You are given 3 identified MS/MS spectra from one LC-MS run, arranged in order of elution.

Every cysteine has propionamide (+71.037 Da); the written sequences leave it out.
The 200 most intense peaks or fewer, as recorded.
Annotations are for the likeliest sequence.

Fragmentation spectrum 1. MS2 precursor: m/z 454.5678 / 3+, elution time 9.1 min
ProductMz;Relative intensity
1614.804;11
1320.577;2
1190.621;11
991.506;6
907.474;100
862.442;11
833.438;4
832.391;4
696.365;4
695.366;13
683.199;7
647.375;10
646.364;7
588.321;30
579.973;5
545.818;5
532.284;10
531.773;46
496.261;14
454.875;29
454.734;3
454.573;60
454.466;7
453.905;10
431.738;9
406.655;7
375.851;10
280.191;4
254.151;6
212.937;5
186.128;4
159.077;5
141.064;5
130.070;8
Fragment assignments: 647.375 y5, 431.738 y7^2 +SQ, 991.506 y8 +E, 496.261 y8^2, 531.773 y9^2 +A, 588.321 y10^2 +I, 159.077 a2, 454.573 precursor^3
Matches:
  ADIAESQVNKMR - good, 90%
Chemical formula: C55H96N18O20S
Calculated monoisotopic mass: 1360.6769 Da
Cleavages seen: 5 of 11
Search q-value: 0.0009

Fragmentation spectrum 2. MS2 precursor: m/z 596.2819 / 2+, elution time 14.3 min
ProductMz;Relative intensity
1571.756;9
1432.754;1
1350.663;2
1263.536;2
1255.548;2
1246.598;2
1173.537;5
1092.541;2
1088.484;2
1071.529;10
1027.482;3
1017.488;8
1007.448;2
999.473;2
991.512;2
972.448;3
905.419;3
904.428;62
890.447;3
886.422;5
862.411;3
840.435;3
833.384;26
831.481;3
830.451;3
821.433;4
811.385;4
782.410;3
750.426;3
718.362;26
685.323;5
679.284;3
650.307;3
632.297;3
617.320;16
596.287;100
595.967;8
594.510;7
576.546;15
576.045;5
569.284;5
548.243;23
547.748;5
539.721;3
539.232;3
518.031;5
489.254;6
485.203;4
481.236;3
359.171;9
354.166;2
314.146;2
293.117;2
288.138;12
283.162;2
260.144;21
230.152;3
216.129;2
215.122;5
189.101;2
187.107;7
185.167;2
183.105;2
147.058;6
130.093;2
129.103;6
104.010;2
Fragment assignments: 489.254 y3 +WQR, 617.320 y5 +GA, 718.362 y6 +T, 833.384 y7 +D, 904.428 y8 +A, 288.138 b2 +CL, 359.171 b3 +A, 886.422 y8-18, 147.058 a1, 260.144 a2
Matches:
  CLADTGAWQR - firm, 99%
Chemical formula: C50H78N16O16S
Calculated monoisotopic mass: 1190.5502 Da
Cleavages seen: 5 of 9
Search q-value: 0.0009
Source protein: Myomesin-2 (myom2b, A0A8P4G035)
Residues: 459-468
Species: Dicentrarchus labrax

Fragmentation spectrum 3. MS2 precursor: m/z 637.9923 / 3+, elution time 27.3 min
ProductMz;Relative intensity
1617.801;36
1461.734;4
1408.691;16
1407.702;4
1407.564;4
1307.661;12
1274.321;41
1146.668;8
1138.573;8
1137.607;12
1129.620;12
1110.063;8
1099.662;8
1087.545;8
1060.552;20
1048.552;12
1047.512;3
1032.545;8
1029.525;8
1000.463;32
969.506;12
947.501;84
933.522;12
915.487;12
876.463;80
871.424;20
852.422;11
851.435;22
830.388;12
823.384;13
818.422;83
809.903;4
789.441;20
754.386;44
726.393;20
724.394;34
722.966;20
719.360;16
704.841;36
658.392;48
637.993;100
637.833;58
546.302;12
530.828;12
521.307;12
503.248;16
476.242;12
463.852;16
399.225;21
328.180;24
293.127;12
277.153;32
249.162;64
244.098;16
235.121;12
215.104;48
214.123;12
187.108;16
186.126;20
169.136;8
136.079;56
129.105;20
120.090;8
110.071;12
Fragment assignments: 871.424 y7, 1000.463 y8 +E, 1307.661 y11 +GLH, 1408.691 y12 +T, 704.841 y12^2, 754.386 y13^2 +V, 818.422 y14^2 +Q, 277.153 b2 +YL, 1617.801 y14-18, 809.903 y14-17^2, 249.162 a2, 637.993 precursor^3, 110.071 immonium H
Matches:
  YLQVTGLHEGETYVFR - good, 90%
Chemical formula: C88H130N22O26
Calculated monoisotopic mass: 1910.9527 Da
Cleavages seen: 6 of 15
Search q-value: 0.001
Source protein: Myomesin 2a (myom2a, A0A8C4HV11)
Residues: 844-859
Species: Dicentrarchus labrax
Probable second peptide in the scan: DVLASMGQLNVK/2 at m/z 637.84, with 215.104 b2, 399.225 b4, 658.392 y6, 876.463 y8, 947.501 y9

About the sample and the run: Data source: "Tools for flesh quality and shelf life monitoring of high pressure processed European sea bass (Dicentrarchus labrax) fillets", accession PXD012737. Species of origin: Dicentrarchus labrax. The sample: run type: pooled QC. The peptides come from proteins digested with trypsin. Instrument of acquisition: TripleTOF 5600.